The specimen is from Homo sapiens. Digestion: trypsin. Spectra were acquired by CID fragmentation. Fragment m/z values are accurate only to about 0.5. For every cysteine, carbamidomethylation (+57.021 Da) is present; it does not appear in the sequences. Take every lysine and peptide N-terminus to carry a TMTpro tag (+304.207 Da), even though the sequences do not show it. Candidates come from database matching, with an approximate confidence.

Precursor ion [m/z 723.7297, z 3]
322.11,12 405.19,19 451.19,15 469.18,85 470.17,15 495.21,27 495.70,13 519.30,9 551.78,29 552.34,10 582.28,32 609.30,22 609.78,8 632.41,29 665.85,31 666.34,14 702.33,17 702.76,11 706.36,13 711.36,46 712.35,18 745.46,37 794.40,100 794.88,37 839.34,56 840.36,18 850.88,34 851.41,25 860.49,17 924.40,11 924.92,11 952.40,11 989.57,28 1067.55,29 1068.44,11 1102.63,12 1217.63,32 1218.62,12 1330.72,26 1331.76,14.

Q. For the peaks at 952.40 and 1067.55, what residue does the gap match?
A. The match is aspartate (D): gap 115.15, residue mass 115.03.

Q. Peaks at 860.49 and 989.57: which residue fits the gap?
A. The peaks are 129.08 apart, matching glutamate (E) with residue mass 129.04.

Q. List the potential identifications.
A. TLLLDELDIQELFM[+15.9949]R
ID confidence: firm

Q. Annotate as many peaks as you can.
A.
* 322.11 = y2
* 469.18 = y3
* 582.28 = y4
* 711.36 = y5
* 839.34 = y6
* 952.40 = y7
* 1067.55 = y8
* 519.30 = b2
* 632.41 = b3
* 745.46 = b4
* 860.49 = b5
* 989.57 = b6
* 495.21 = b6++
* 1102.63 = b7
* 551.78 = b7++
* 1217.63 = b8
* 609.30 = b8++
* 1330.72 = b9
* 665.85 = b9++
* 794.40 = b11++
* 850.88 = b12++
* 924.92 = b13++
* 451.19 = y3-H2O
* 470.17 = y3 iso1
* 712.35 = y5 iso1
* 840.36 = y6 iso1
* 1068.44 = y8 iso1
* 1218.62 = b8 iso1
* 1331.76 = b9 iso1

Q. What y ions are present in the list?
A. y2, y3, y4, y5, y6, y7 and y8.

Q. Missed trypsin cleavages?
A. Zero missed sites.

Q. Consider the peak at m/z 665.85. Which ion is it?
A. The signal at m/z 665.85 corresponds to b9++, namely the first 9 residues (TLLLDELDI), charge 2+.